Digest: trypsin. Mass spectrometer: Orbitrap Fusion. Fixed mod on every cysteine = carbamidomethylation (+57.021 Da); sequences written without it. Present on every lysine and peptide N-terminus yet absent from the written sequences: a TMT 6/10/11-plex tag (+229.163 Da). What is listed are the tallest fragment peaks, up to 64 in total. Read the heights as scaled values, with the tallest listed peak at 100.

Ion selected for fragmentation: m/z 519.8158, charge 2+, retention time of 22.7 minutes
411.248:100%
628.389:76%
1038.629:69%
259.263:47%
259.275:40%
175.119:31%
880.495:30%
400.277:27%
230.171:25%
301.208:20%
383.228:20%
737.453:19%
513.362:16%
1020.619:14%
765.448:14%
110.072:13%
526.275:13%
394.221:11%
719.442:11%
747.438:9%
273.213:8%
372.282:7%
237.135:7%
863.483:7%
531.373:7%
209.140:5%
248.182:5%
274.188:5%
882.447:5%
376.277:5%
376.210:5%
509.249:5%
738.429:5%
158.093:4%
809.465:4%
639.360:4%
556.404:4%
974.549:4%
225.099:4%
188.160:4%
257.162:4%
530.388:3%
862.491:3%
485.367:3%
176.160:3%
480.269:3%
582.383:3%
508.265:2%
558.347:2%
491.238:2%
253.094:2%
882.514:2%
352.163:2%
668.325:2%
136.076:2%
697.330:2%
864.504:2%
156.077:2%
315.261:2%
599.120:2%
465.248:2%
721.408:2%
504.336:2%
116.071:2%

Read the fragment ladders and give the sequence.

Neutral mass 1037.617 Da (precursor m/z 519.8158, 2+).

We read the y series from the C-terminus, starting from water plus a proton (19.018):
y1 175.119: +156.101 = R
y2 274.188: +99.069 = V
y3 411.248: +137.060 = H
y4 526.275: +115.027 = a mass that would fit D
y5 639.360: +113.085 = L/I
y6 738.429: +99.069 = V
What is left from the last y ion to MH+: 300.20 = A with the terminal +229.16

In the b series, reading runs from the N-terminus and begins at a proton (1.007):
b1 301.208: +300.201 = A with the terminal +229.16
b2 400.277: +99.069 = V
b3 513.362: +113.085 = L/I
b4 628.389: +115.027 = a mass that would fit D
b5 765.448: +137.059 = H
Between the last b ion and the whole peptide (MH+ - H2O): 255.17 = a gap that may be R + V (this step gives no order)

Sequence with mass gaps: AVL<gap 115.027>HVR. Leu and Ile weigh the same, so both are written L.

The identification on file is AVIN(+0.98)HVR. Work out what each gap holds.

115.027 Da is N(+0.98), whose residues add up to 115.027.
The peptide's calculated mass is 1037.618 Da.

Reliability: secure, 99%
Fragment ions:
Imm-H 110.072
y1-NH3 158.093
y1 175.119
internal HV-CO 209.140
internal N(+0.98)H-CO 225.099
tag ion 230.171
internal HV 237.135
internal N(+0.98)H 253.094
y2-NH3 257.162
a1 273.213
y2 274.188
b1 301.208
internal N(+0.98)HV 352.163
a2 372.282
b5++ 383.228
y3-NH3 394.221
b2 400.277
y3 411.248
internal VIN(+0.98)H 465.248
a3 485.367
y4-H2O 508.265
y4-NH3 509.249
b3 513.362
y4 526.275
b4 628.389
y5 639.360
y6-NH3 721.408
a5 737.453
y6 738.429
b5-H2O 747.438
b5 765.448
parent 1038.629